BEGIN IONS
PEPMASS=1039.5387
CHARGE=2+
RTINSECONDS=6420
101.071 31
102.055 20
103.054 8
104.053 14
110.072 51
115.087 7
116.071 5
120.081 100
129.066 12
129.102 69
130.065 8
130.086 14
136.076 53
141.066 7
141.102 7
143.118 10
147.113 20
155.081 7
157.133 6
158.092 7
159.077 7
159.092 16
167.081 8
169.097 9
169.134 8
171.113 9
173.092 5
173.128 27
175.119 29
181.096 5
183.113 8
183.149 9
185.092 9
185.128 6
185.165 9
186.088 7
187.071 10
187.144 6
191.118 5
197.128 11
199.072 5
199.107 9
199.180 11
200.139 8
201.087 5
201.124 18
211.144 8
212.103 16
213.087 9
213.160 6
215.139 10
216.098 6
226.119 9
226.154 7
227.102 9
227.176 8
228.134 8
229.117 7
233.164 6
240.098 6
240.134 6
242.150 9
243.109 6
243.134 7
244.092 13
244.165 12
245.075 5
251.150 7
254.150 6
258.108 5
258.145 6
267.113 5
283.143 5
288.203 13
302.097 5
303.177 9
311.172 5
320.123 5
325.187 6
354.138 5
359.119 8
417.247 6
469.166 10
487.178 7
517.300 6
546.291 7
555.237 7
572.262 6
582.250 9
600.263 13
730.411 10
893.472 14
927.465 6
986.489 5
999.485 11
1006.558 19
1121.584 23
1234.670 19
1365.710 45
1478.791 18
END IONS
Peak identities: a(2) at 101.071, E immonium at 102.055, M immonium at 104.053, b(2) at 129.066, Y immonium at 136.076, a(3) at 158.092, y(1) at 175.119, b(3) at 186.088, b(4) at 243.109, internal GGE at 244.092, y(2) at 288.203, internal GED at 302.097, b(5)-H2O at 354.138, internal GGED at 359.119, y(3) at 417.247, b(6)-H2O at 469.166, b(6) at 487.178, y(4) at 546.291, b(7)-H2O at 582.250, b(7) at 600.263, y(6) at 730.411, y(7) at 893.472, y(8) at 1006.558, y(9) at 1121.584, y(10) at 1234.670, y(11) at 1365.710, y(12) at 1478.791
What it could be:
1. GAGGEDLIMLDIYAIEELR (good, 90%)
Elemental formula: C91H148N22O31S
Monoisotopic mass: 2077.0402 Da
Error: +10.9 ppm
Matched intensity: 35%
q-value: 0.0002
Source protein: Alanine--tRNA ligase, cytoplasmic (AARS1, P49588)
Location: 456-474
Taxon: Homo sapiens
Observed mass: 2077.063 Da

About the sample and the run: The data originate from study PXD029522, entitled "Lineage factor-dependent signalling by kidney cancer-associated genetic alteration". The sample was taken from Homo sapiens. Experimental condition: material: cells; health: clear cell renal cell carcinoma; treatment: anti-HIF2A pull-down. Proteins were digested with trypsin. The instrument was Q Exactive, and the fragmentation method was HCD.